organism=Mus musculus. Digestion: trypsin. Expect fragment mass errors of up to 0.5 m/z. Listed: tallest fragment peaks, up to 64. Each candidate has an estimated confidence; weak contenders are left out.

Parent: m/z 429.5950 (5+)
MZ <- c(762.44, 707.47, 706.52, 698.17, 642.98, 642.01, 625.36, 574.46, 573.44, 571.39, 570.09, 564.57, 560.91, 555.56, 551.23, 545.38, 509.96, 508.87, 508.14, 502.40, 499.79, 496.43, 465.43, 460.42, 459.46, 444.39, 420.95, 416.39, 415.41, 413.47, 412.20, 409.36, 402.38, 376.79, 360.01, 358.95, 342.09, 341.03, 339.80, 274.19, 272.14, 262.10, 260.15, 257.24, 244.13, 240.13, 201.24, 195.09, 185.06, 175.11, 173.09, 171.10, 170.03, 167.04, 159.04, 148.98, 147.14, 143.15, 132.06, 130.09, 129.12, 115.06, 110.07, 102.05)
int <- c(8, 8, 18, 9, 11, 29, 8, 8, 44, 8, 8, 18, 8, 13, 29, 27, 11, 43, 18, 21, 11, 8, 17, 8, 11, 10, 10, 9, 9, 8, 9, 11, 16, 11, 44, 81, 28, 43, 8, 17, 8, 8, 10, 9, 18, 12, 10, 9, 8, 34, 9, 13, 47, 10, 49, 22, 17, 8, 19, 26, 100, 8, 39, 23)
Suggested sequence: EC[Carbamidomethyl]WEQEHEEREAEKVR (prob. 99%)
PTMs: carbamidomethylation on C2
Formula: C88H134N28O33S
Theoretical neutral mass: 2142.9389 Da
Explained intensity: 27%
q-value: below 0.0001
Taxon: Mus musculus
Residues the ladder does not order: E1-Q5, R10-E13
Annotated peaks: y1 +R 175.11, y2 +V 274.19, y3 +K 402.38, y7++ 444.39, y8++ +E 508.87, y9++ +E 573.44, y10++ +H 642.01, y11++ +E 706.52, b2-H2O 272.14, a1 102.05, a2 262.10, Imm-H 110.07, Imm-W 159.04